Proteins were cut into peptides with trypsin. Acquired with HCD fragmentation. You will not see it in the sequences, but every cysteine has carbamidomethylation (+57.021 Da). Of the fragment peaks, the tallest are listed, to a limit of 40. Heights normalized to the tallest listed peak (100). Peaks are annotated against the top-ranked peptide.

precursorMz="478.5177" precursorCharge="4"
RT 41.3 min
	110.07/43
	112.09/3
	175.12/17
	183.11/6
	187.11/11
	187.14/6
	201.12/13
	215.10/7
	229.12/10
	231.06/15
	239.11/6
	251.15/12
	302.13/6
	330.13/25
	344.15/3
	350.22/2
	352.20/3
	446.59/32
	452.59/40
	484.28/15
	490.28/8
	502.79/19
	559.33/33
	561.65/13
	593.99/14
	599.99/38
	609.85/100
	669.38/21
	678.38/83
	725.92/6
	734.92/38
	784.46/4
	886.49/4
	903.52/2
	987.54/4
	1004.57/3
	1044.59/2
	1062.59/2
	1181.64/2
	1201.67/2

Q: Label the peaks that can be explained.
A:
- immonium H, 110.07
- immonium R-NH3, 112.09
- y1, 175.12
- internal DV-CO, 187.11
- a2, 201.12
- internal DV, 215.10
- b2, 229.12
- internal DD, 231.06
- internal HT, 239.11
- internal LH, 251.15
- internal DDV, 330.13
- b3, 344.15
- internal VLH, 350.22
- internal LHT, 352.20
- y12^3, 452.59
- y13^3, 490.28
- y9^2, 502.79
- y10^2, 559.33
- y15^3, 561.65
- y16^3, 599.99
- y11^2, 609.85
- y12-H2O^2, 669.38
- y12^2, 678.38
- y13-H2O^2, 725.92
- y13^2, 734.92
- y14^2, 784.46
- y8-NH3, 886.49
- y8, 903.52
- y9-NH3, 987.54
- y9, 1004.57
- y11-NH3, 1201.67

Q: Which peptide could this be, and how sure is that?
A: IDDVLHTLTGAMSLLRR
Estimated confidence: 99%

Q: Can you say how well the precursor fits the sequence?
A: m/z (calc) = 478.5175; error = +0.5 ppm.

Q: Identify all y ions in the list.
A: y1, y8, y9, y10, y11, y12, y13, y14, y15 and y16.